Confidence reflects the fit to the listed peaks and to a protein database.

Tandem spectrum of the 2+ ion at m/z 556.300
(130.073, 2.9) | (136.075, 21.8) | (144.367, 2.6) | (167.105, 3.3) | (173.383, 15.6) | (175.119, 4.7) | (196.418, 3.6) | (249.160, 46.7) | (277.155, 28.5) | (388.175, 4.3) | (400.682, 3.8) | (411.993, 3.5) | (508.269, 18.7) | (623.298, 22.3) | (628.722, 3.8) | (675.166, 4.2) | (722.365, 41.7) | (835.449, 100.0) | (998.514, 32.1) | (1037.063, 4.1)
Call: IYLVN[+0.9840]WFR (confidence 99%)
Chemical formula: C56H78N12O12 | Intensity explained: 86% | Bonds covered: 6 of 7 | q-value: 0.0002 | From protein: Phosphoenolpyruvate carboxykinase [GTP] (pckG, A0A0D8FW99) | Position in protein: 478-485 | Protein's organism: Ferrimicrobium acidiphilum | Residues the ladder does not order: W6-F7
Identified fragments: 136.075 = imm. Y; 175.119 = y1; 249.160 = a2; 277.155 = b2; 508.269 = y3; 623.298 = y4; 722.365 = y5; 835.449 = y6; 998.514 = y7

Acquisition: The biological source of the sample is Ferrimicrobium acidiphilum DSM 19497. Recorded for this sample: strain: DSM 19497; material: cells. Enzyme used for proteolysis: trypsin. Acquisition: HCD on Orbitrap Fusion.